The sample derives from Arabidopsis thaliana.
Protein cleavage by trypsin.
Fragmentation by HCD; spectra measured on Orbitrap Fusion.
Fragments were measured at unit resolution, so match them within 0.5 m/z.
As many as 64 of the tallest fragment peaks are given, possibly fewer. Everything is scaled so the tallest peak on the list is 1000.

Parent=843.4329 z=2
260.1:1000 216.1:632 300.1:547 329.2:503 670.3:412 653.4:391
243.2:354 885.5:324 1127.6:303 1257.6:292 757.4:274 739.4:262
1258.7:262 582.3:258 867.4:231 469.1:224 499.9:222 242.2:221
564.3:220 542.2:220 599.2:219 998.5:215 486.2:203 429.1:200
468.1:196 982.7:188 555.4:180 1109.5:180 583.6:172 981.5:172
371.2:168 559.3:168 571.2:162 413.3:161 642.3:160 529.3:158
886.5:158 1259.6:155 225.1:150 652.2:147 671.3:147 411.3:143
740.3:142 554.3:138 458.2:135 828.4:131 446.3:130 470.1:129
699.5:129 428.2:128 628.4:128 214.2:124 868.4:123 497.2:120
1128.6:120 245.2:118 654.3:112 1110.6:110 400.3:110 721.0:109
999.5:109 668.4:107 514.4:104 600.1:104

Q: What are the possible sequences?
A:
#1 QLEDIASQLELGEIQ (confidence 99%)

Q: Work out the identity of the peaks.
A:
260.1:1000[y2] 216.1:632[unassigned] 300.1:547[unassigned] 329.2:503[unassigned] 670.3:412[b6] 653.4:391[b6-NH3]
243.2:354[y2-NH3] 885.5:324[b8] 1127.6:303[b10] 1257.6:292[unassigned] 757.4:274[b7] 739.4:262[b7-H2O]
1258.7:262[unassigned] 582.3:258[b5-NH3] 867.4:231[b8-H2O] 469.1:224[b4-NH3] 499.9:222[unassigned] 242.2:221[b2]
564.3:220[unassigned] 542.2:220[unassigned] 599.2:219[b5] 998.5:215[b9] 486.2:203[b4] 429.1:200[unassigned]
468.1:196[b4-H2O] 982.7:188[unassigned] 555.4:180[unassigned] 1109.5:180[b10-H2O] 583.6:172[unassigned] 981.5:172[b9-NH3]
371.2:168[b3] 559.3:168[y5] 571.2:162[a5] 413.3:161[unassigned] 642.3:160[a6] 529.3:158[unassigned]
886.5:158[b8 13C] 1259.6:155[unassigned] 225.1:150[b2-NH3] 652.2:147[unassigned] 671.3:147[b6 13C] 411.3:143[unassigned]
740.3:142[unassigned] 554.3:138[unassigned] 458.2:135[a4] 828.4:131[unassigned] 446.3:130[y4] 470.1:129[unassigned]
699.5:129[unassigned] 428.2:128[y4-H2O] 628.4:128[unassigned] 214.2:124[a2] 868.4:123[unassigned] 497.2:120[unassigned]
1128.6:120[b10 13C] 245.2:118[unassigned] 654.3:112[b6-NH3 13C] 1110.6:110[b10-H2O 13C] 400.3:110[unassigned] 721.0:109[unassigned]
999.5:109[b9 13C] 668.4:107[unassigned] 514.4:104[unassigned] 600.1:104[b5 13C]

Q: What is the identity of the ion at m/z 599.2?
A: Ion b5 is the peak at m/z 599.2: the first 5 residues (QLEDI), charge 1+.